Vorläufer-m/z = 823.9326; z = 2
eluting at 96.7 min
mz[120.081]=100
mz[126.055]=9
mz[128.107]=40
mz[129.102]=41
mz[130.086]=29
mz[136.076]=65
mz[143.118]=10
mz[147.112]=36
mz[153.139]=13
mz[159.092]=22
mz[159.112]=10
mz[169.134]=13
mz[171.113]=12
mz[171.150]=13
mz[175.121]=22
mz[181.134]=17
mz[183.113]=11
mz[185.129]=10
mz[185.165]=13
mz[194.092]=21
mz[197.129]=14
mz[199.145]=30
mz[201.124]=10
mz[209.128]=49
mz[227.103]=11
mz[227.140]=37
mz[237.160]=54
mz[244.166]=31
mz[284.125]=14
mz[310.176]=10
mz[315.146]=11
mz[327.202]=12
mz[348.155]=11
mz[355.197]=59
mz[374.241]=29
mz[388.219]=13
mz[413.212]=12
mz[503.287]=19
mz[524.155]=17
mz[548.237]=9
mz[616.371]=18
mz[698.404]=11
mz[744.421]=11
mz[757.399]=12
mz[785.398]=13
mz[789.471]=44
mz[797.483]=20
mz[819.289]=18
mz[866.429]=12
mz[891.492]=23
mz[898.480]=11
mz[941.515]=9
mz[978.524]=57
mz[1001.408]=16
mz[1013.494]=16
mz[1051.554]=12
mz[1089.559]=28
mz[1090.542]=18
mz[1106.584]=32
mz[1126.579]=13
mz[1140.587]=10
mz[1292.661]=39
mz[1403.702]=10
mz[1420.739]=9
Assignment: (+42.01)-IAQWQSFQLEGGLK
Reliability: good
Modifications: acetylation on the N-terminus
Chemical formula: C76H115N19O22
Theoretical neutral mass: 1645.8464 Da
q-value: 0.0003
From protein: Alpha-2-macroglobulin (A2M, P01023)
Protein positions: 175-188
Taxon: Homo sapiens
Order taken from the database: I1-A2, G11-L13
Fragment matches:
  120.081 immonium F
  128.107 a1
  129.102 y1-18
  130.086 y1-17
  143.118 internal-GL-28
  147.112 y1
  159.092 immonium W
  171.113 internal-GL
  199.145 a2
  209.128 b2-18
  227.140 b2
  315.146 internal-QW
  327.202 a3
  355.197 b3
  374.241 y4
  503.287 y5
  616.371 y6
  744.421 y7
  891.492 y8
  978.524 y9
  1013.494 b8-18
  1089.559 y10-17
  1106.584 y10
  1126.579 b9-18
  1292.661 y11
  1403.702 y12-17
  1420.739 y12

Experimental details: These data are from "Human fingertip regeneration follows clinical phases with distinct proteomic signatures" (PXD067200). Derived from Homo sapiens. Recorded for this sample: material: wound fluid; clinical group: fingertip amputation wound; treatment: silicone finger cap. The digestion used trypsin. The measurements were made on Q Exactive HF.